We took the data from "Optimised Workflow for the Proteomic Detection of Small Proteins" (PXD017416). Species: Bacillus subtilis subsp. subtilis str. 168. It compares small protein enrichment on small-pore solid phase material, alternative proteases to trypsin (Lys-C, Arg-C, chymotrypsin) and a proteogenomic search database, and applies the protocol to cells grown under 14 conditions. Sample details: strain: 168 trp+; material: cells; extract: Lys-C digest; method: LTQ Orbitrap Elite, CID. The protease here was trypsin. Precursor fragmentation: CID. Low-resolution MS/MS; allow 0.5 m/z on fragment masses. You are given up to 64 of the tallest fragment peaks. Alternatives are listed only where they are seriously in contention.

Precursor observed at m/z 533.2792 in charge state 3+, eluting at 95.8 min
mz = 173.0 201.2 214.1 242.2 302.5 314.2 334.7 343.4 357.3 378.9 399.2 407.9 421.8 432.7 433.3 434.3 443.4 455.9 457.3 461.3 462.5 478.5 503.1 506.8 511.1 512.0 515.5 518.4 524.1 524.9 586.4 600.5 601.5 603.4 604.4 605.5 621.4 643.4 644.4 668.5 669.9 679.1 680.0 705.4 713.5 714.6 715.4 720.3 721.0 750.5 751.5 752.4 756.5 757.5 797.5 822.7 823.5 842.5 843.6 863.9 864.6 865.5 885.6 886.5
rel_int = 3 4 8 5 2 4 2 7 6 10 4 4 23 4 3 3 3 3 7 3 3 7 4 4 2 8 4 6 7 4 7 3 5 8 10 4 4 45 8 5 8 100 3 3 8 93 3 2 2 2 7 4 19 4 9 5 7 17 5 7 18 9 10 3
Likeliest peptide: [Carbamidomethyl]-LADRSLELGEYFK
Assignment confidence: 80%
Lower-ranked matches: -
Annotation:
m/z 242.2: b2
m/z 378.9: y6++
m/z 421.8: b7++
m/z 443.4: y7++
m/z 457.3: y3
m/z 478.5: b8++
m/z 506.8: b9++
m/z 586.4: y4
m/z 600.5: b5
m/z 621.4: y10++
m/z 643.4: y5
m/z 644.4: y5 M+1
m/z 679.1: y11++
m/z 713.5: b6
m/z 714.6: y12++
m/z 756.5: y6
m/z 757.5: y6 M+1
m/z 842.5: b7
m/z 843.6: b7 M+1
m/z 885.6: y7
m/z 886.5: y7 M+1